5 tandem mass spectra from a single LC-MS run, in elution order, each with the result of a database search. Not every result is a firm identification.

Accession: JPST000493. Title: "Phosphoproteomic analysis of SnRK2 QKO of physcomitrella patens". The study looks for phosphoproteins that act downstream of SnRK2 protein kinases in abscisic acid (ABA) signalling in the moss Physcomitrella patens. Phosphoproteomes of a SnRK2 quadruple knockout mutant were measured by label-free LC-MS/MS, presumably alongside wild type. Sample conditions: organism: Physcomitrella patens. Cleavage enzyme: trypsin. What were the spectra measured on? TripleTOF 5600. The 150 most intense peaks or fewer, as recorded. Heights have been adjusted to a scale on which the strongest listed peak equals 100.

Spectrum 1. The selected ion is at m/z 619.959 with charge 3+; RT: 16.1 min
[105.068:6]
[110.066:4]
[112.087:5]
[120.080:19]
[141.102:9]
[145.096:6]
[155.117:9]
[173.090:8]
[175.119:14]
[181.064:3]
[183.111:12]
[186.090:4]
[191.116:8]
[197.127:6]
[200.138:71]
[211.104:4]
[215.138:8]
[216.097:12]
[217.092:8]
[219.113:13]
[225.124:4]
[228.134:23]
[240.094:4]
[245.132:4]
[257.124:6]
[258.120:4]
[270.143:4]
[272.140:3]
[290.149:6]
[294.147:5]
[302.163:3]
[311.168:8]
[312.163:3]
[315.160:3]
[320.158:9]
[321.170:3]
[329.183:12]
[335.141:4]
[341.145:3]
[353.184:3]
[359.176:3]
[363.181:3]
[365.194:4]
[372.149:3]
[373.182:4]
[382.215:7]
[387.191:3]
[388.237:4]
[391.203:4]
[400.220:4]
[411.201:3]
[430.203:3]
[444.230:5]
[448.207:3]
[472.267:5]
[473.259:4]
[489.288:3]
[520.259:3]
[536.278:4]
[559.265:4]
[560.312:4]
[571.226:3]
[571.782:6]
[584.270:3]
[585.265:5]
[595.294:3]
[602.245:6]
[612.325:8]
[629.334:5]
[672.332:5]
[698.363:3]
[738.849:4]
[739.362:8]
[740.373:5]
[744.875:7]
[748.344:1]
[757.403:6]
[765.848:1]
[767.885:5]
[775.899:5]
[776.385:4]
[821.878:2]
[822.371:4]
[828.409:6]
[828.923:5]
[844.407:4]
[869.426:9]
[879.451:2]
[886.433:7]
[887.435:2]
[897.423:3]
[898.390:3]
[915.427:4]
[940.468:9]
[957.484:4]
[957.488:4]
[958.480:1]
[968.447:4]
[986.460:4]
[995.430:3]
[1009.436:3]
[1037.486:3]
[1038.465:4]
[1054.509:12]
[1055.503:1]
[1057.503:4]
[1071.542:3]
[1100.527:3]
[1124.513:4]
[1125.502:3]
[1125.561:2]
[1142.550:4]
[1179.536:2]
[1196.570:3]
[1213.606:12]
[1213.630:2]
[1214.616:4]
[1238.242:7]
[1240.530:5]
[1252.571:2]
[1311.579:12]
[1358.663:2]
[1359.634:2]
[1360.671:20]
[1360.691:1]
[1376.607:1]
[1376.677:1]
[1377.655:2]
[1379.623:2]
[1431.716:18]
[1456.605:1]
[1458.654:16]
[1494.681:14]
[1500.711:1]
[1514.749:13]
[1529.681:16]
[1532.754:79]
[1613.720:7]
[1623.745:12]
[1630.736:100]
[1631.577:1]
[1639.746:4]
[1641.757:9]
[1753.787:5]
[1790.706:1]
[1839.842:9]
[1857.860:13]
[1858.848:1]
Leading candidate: NITAFAANAEQS(ph)ATGRR [probable]; or NITAFAANAEQSAT(ph)GRR [unlikely]
Localization is not certain.
Bonds covered: 9 of 16
Annotated peaks under the best match:
m/z 112.087: immonium R-NH3
m/z 120.080: immonium F
m/z 175.119: y1+
m/z 191.116: AF-CO internal
m/z 197.127: IT-H2O internal
m/z 200.138: a2+
m/z 211.104: b2-NH3+
m/z 215.138: IT internal
m/z 219.113: AF internal
m/z 228.134: b2+
m/z 257.124: AAN internal
m/z 290.149: AFA internal
m/z 311.168: b3-H2O+
m/z 329.183: b3+
m/z 382.215: b4-H2O+
m/z 388.237: y3+
m/z 400.220: b4+
m/z 472.267: y4-NH3+
m/z 489.288: y4+
m/z 536.278: y10-H3PO4++
m/z 571.782: y11-H3PO4++
m/z 585.265: y10++
m/z 672.332: b7-NH3+
m/z 757.403: y7-H3PO4+
m/z 886.433: y8-H3PO4+
m/z 887.435: y8-H3PO4+ isotope
m/z 957.488: y9-H3PO4+
m/z 986.460: b10-NH3+
m/z 1071.542: y10-H3PO4+
m/z 1142.550: y11-H3PO4+
m/z 1213.606: y12-H3PO4+
m/z 1214.616: y12-H3PO4+ isotope
m/z 1240.530: y11+
m/z 1311.579: y12+
m/z 1360.671: y13-H3PO4+
m/z 1431.716: y14-H3PO4+
m/z 1458.654: y13+
m/z 1529.681: y14+
m/z 1532.754: y15-H3PO4+
m/z 1613.720: y15-NH3+
m/z 1630.736: y15+
m/z 1857.860: p+
m/z 1858.848: p+ isotope

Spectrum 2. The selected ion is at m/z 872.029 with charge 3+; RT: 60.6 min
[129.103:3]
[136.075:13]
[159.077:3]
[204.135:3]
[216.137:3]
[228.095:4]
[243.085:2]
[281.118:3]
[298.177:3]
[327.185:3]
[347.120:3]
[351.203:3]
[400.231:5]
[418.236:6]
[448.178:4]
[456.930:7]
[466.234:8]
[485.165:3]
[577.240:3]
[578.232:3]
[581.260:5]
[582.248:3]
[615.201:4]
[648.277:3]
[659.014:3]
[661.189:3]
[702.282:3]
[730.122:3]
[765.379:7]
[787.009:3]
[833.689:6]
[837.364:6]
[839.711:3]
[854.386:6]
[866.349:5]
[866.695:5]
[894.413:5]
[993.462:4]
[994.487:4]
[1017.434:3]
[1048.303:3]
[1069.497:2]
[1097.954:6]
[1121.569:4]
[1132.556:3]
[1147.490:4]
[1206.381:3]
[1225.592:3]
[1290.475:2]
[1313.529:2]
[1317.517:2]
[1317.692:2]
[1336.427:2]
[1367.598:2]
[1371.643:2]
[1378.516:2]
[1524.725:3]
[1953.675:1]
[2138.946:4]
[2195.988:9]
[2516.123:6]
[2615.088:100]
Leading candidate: TGYGS(ph)ESEAEDEASKVELADDFGK [possible]; or TGYGSES(ph)EAEDEASKVELADDFGK [unlikely]; or TGY(ph)GSESEAEDEASKVELADDFGK [unlikely]; or TGYGSESEAEDEAS(ph)KVELADDFGK [unlikely]
Localization is not certain.
Annotated peaks under the best match:
m/z 129.103: y1-H2O+
m/z 136.075: immonium Y
m/z 159.077: b2+
m/z 204.135: y2+
m/z 351.203: y3+
m/z 448.178: b5-H3PO4+
m/z 466.234: y4+
m/z 581.260: y5+
m/z 765.379: y7+
m/z 866.349: p-NH3+++
m/z 894.413: y8+
m/z 1017.434: b19++
m/z 1069.497: y20-H3PO4++
m/z 1121.569: y10+
m/z 1206.381: b11+

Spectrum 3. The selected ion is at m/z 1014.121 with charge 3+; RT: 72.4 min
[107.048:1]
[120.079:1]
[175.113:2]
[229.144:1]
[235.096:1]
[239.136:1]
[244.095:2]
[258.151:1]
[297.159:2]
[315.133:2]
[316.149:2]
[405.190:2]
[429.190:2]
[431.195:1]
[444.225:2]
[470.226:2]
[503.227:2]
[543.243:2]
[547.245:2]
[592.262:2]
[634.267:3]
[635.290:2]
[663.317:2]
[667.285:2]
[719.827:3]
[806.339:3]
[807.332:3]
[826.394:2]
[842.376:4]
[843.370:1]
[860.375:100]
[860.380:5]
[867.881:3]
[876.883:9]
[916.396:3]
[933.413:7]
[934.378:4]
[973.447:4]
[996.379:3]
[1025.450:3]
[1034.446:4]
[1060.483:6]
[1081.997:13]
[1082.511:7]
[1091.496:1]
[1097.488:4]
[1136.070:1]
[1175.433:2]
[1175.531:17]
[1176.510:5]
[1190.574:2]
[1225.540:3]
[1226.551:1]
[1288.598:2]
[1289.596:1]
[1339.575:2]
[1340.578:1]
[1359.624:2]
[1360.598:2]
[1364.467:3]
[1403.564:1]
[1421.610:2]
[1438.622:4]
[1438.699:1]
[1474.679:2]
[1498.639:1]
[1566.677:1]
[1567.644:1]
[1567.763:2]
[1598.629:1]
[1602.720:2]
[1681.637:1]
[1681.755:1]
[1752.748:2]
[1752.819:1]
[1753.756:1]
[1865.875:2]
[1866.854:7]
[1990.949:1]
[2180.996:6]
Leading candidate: TVGM(ox)EGSGAQYQNVQDAIDSIPESNEER [confident]
Bonds covered: 14 of 27
Annotated peaks:
m/z 316.149: IDS internal
m/z 470.226: b5-CH4SO+
m/z 547.245: y4+
m/z 634.267: y5+
m/z 806.339: b9+
m/z 842.376: y7-H2O+
m/z 860.375: y7+
m/z 916.396: b10-H2O+
m/z 934.378: b10+
m/z 973.447: y8+
m/z 1060.483: y9+
m/z 1175.531: y10+
m/z 1225.540: b12+
m/z 1226.551: b12+ isotope
m/z 1288.598: y11+
m/z 1289.596: y11+ isotope
m/z 1339.575: b13+
m/z 1340.578: b13+ isotope
m/z 1359.624: y12+
m/z 1421.610: b14-NH3+
m/z 1438.622: b14+
m/z 1474.679: y13+
m/z 1566.677: b15+
m/z 1602.720: y14+
m/z 1752.748: b17+
m/z 1753.756: b17+ isotope
m/z 2180.996: b21+

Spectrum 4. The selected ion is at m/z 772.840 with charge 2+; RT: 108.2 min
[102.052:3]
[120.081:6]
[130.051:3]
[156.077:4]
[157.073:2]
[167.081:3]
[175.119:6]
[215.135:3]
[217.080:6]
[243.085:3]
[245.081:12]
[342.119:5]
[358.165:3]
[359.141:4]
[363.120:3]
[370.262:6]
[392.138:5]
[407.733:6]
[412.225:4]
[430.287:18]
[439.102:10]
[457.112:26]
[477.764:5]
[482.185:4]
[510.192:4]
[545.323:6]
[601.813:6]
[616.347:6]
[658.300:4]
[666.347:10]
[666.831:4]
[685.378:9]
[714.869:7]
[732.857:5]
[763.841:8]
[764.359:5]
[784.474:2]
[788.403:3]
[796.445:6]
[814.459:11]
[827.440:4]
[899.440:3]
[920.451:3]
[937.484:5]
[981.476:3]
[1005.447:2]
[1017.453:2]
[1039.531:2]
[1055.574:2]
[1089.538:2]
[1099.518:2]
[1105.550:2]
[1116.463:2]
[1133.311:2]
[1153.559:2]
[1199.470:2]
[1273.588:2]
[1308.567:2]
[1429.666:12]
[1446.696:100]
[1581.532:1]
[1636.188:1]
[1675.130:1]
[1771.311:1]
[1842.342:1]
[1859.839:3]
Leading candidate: DEFTAS(ph)PTADVRR [confident]
Bonds covered: 9 of 12
Annotated peaks:
m/z 120.081: immonium F
m/z 175.119: y1+
m/z 217.080: a2+
m/z 245.081: b2+
m/z 392.138: b3+
m/z 407.733: y7++
m/z 430.287: y3+
m/z 477.764: y9-H3PO4++
m/z 545.323: y4+
m/z 601.813: y11-H3PO4++
m/z 616.347: y5+
m/z 666.347: y12-H3PO4++
m/z 763.841: p-H2O++
m/z 796.445: y7-H2O+
m/z 814.459: y7+
m/z 981.476: y8+
m/z 1055.574: y10-H3PO4+
m/z 1116.463: b11-H3PO4+
m/z 1153.559: y10+
m/z 1429.666: y12+

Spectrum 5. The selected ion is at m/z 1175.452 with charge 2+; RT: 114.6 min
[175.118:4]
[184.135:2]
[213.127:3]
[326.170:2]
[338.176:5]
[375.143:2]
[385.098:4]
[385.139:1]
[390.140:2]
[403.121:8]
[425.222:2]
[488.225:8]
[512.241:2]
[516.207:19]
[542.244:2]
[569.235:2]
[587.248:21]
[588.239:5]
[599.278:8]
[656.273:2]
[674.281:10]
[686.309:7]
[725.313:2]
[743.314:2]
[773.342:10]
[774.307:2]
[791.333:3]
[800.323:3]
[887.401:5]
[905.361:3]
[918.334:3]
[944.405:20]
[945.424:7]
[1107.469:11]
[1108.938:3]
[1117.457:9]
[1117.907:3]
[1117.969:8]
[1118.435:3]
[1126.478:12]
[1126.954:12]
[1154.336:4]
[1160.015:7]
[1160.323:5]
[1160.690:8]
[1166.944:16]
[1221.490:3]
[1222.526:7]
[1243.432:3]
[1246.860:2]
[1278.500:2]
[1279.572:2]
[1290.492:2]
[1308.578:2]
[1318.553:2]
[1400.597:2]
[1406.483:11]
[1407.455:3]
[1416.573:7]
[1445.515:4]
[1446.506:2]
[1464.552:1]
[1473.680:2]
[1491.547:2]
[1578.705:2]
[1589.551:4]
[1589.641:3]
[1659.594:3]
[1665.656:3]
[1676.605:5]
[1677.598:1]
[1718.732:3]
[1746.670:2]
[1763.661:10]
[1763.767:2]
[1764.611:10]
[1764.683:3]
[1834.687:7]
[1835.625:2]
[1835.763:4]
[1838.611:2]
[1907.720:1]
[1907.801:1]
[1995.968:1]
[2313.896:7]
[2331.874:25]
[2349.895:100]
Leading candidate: (pyro)-QM(ox)SGLASSGSS(ph)GNYGNSSSSSYR [probable]; or (pyro)-QM(ox)SGLASS(ph)GSSGNYGNSSSSSYR [unlikely]
Localization is not certain.
Bonds covered: 16 of 22
Annotated peaks under the best match:
m/z 175.118: y1+
m/z 338.176: y2+
m/z 403.121: b4+
m/z 425.222: y3+
m/z 512.241: y4+
m/z 516.207: b5+
m/z 569.235: b6-H2O+
m/z 587.248: b6+
m/z 599.278: y5+
m/z 656.273: b7-H2O+
m/z 674.281: b7+
m/z 686.309: y6+
m/z 743.314: b8-H2O+
m/z 773.342: y7+
m/z 800.323: b9-H2O+
m/z 887.401: y8+
m/z 905.361: b10+
m/z 944.405: y9+
m/z 1107.469: y10+
m/z 1126.478: p-H3PO4++
m/z 1166.944: p-NH3++
m/z 1221.490: y11+
m/z 1243.432: b13+
m/z 1406.483: b14+
m/z 1445.515: y13+
m/z 1446.506: y13+ isotope
m/z 1659.594: y16-NH3+
m/z 1665.656: y17-H3PO4+
m/z 1676.605: y16+
m/z 1677.598: y16+ isotope
m/z 1763.661: y17+
m/z 1834.687: y18+
m/z 2349.895: p+